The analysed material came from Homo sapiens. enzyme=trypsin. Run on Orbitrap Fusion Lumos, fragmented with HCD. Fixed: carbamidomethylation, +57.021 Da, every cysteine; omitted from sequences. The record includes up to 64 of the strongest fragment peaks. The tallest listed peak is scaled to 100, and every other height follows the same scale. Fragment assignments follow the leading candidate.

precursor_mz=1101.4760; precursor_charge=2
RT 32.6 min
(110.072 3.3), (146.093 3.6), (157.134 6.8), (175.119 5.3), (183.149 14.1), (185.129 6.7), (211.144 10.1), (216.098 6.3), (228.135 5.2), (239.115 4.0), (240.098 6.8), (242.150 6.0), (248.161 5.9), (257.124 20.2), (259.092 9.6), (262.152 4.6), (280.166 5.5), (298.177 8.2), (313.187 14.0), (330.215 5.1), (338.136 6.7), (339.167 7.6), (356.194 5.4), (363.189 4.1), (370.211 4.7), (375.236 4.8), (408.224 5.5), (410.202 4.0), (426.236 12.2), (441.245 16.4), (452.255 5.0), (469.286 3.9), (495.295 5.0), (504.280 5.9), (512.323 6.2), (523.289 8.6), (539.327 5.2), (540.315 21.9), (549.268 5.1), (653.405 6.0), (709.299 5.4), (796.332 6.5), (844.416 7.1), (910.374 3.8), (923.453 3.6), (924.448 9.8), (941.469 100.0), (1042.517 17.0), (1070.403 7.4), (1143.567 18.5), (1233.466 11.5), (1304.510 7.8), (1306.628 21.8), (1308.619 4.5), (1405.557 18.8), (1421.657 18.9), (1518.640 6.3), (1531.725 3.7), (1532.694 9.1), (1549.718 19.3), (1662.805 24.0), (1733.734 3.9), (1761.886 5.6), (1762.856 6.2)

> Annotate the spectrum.
  248.161 y2+
  363.189 y3+
  549.268 y4+
  709.299 y5+
  796.332 y6+
  910.374 y7+
  1070.403 y8+
  1233.466 y9+
  1304.510 y10+
  1405.557 y11+
  1518.640 y12+
  1733.734 y14+
  259.092 b2+
  338.136 b3-H2O+

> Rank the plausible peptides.
EEPLSQITAYCNSCWDTK
Confidence: firm, 99%
Probably mixed in: ALQQVIQDYTTPPNEELSR (2+), giving y1+ 175.119, b2+ 185.129, y2+ 262.152, b3+ 313.187, y3+ 375.236, b4+ 441.245, y4+ 504.280, b5+ 540.315, b6+ 653.405, y7+ 844.416, y8+ 941.469, y9+ 1042.517, y10+ 1143.567, y11+ 1306.628, y12+ 1421.657, y13+ 1549.718, y14+ 1662.805